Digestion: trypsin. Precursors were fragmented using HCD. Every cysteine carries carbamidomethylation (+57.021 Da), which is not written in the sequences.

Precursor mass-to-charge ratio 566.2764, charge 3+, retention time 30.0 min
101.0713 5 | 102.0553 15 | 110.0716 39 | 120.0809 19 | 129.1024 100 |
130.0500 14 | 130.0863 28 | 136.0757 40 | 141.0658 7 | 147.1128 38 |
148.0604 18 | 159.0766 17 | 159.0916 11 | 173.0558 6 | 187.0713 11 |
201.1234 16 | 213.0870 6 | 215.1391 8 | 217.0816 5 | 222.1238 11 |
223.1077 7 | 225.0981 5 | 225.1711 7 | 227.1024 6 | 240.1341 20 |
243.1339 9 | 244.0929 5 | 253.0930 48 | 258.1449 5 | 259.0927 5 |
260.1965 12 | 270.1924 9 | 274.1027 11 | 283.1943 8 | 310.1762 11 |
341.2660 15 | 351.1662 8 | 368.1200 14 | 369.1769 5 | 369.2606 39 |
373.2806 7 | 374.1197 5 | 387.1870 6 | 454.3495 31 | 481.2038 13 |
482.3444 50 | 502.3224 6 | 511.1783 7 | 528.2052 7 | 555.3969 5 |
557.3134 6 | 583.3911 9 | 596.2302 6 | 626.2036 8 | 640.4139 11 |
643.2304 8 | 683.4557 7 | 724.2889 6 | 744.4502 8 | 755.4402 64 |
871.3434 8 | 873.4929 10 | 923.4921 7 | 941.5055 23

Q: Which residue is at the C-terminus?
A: Glutamate, E.

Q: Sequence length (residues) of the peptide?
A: Peptide length = 15 residues.

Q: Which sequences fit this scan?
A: RIVITGDADIDHDQE
Confidence: near certain

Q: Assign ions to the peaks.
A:
148.0604  y1 +E
528.2052  y4 +HDQ
643.2304  y5 +D
871.3434  y7 +DI
270.1924  b2 +RI
369.2606  b3 +V
482.3444  b4 +I
583.3911  b5 +T
640.4139  b6 +G
755.4402  b7 +D
941.5055  b9 +AD
130.0500  y1-H2O
259.0927  y2-NH3
374.1197  y3-NH3
511.1783  y4-NH3
626.2036  y5-NH3
283.1943  b5-H2O^2
923.4921  b9-H2O
341.2660  a3
454.3495  a4
555.3969  a5
244.0929  int GDA
274.1027  int TGD
368.1200  int DHD
481.2038  int DIDH
101.0713  immonium Q
102.0553  immonium E
110.0716  immonium H
Probably mixed in: EKEELELLK, 2+, precursor 565.82. Ions: y1 147.1128, b2 258.1449, y2 260.1965, y3 373.2806, b3 387.1870, y4 502.3224, y6 744.4502, y7 873.4929